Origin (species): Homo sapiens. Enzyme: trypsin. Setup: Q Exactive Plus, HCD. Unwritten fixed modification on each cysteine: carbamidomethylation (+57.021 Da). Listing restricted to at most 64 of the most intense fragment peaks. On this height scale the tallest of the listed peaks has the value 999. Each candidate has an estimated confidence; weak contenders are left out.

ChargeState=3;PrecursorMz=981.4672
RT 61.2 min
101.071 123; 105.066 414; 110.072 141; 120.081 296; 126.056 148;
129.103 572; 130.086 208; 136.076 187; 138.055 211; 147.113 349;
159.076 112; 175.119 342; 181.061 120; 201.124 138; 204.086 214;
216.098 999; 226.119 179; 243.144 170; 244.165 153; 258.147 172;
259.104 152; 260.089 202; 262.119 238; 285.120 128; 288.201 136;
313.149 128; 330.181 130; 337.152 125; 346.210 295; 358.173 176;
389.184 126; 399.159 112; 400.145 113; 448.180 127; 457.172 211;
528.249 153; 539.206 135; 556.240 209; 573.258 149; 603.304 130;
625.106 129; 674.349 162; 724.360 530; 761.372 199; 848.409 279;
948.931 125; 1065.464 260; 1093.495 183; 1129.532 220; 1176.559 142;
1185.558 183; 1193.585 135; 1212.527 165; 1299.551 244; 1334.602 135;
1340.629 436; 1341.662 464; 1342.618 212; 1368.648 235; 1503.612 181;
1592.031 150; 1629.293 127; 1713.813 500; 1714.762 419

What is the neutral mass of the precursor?
With 1.00728 as the proton mass, (m/z − 1.00728) × 3 = 2941.380 Da.

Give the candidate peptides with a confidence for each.
* SQSNGVLATENKPLGFSFGCSSAQEAQK 99%

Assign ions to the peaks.
216.098 is b2 | 129.103 is y1-H2O | 1713.813 is y16 | 147.113 is y1 | 120.081 is Imm-F | 346.210 is y3 | 848.409 is y8 | 1065.464 is y10 | 1299.551 is y12 | 457.172 is b5-NH3 | 556.240 is b6-NH3 | 130.086 is y1-NH3 | 761.372 is y7 | 1093.495 is y20^2 | 1185.558 is y22^2 | 358.173 is int SNGV | 258.147 is y2-NH3 | 243.144 is int NK | 1212.527 is y11 | 674.349 is y6 | 259.104 is int SNG | 573.258 is b6 | 1176.559 is y22-H2O^2 | 1334.602 is b26^2 | 603.304 is y5 | 285.120 is b3-H2O | 101.071 is Imm-Q | 400.145 is b4-NH3 | 159.076 is int SA | 399.159 is b4-H2O

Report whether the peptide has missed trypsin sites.
It has none.

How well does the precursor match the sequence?
The error is -2.7 ppm relative to the theoretical m/z of 981.4698.